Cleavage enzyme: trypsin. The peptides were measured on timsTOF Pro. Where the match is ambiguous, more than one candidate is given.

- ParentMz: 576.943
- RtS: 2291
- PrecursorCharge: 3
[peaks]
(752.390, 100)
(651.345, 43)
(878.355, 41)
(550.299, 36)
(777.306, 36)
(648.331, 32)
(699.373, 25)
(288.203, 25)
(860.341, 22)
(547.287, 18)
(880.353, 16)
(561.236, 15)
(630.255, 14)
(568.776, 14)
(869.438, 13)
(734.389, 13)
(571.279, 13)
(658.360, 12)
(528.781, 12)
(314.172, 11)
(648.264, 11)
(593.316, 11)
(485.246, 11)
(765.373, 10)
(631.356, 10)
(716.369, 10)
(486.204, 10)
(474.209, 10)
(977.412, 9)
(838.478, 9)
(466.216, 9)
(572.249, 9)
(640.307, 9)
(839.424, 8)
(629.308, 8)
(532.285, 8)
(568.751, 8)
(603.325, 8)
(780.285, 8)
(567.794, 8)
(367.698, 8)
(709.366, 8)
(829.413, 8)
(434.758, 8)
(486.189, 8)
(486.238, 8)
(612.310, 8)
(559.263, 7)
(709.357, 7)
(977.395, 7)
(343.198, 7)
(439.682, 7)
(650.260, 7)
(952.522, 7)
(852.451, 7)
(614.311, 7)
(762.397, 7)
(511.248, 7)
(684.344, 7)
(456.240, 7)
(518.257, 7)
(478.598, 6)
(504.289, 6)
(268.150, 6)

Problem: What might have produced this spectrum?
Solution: KDEMGSETVTTFDIR
Estimated probability: 0.99

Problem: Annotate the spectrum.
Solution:
y2 288.203
y4 550.299
y5 651.345
y6 752.390
y8 952.522
b5 561.236
b6 648.264
b7 777.306
b8 878.355
b8^2 439.682
b9 977.412
y4-H2O 532.285
y6-H2O 734.389
y6-H2O^2 367.698
b4-H2O 486.204
b6-H2O 630.255
b8-H2O 860.341

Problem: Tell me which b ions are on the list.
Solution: b5, b6, b7, b8 and b9.

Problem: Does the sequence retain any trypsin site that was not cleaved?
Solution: 1: after K1.

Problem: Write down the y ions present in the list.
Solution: y2, y4, y5, y6 and y8.

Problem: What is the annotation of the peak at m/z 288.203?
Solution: The signal at m/z 288.203 corresponds to y2, namely the last 2 residues (IR), charge 1+.